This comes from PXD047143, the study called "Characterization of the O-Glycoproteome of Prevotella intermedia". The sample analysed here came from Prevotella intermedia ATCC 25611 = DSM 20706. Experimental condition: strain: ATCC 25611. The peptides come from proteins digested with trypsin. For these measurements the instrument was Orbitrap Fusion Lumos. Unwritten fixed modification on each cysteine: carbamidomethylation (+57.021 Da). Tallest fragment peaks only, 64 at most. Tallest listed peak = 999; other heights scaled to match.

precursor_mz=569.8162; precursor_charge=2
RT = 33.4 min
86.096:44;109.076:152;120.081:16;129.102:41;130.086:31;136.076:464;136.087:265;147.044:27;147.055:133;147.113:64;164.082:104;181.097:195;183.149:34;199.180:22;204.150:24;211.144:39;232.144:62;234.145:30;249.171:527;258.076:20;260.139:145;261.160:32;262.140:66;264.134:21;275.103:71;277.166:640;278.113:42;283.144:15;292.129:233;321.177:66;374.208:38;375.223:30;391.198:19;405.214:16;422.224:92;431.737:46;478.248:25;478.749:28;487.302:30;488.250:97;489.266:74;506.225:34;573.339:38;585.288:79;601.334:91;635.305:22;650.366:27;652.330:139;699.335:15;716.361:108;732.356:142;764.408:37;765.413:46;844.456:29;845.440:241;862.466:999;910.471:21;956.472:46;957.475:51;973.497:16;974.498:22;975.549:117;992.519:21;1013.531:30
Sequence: (+26.02)-HLPIYNLDK
Confidence: 0.80
Not ruled out: none of these, 0.20
Precursor neutral mass: 1137.618 Da
Peak annotations: 86.096 imm L/I; 129.102 y1-H2O; 130.086 y1-NH3; 136.076 imm Y; 136.087 a1; 147.113 y1; 164.082 b1; 183.149 int(LP-CO); 211.144 int(LP); 249.171 a2; 262.140 y2; 277.166 b2; 278.113 int(YN); 374.208 y6-H2O^2+; 375.223 y3; 391.198 int(IYN); 431.737 y7^2+; 487.302 b4; 488.250 b8-NH3^2+; 489.266 y4; 506.225 int(YNLD); 601.334 int(PIYNL); 635.305 y5-NH3; 650.366 b5; 652.330 y5; 716.361 int(PIYNLD); 764.408 b6; 765.413 y6; 844.456 y7-H2O; 845.440 y7-NH3; 862.466 y7; 975.549 y8; 992.519 b8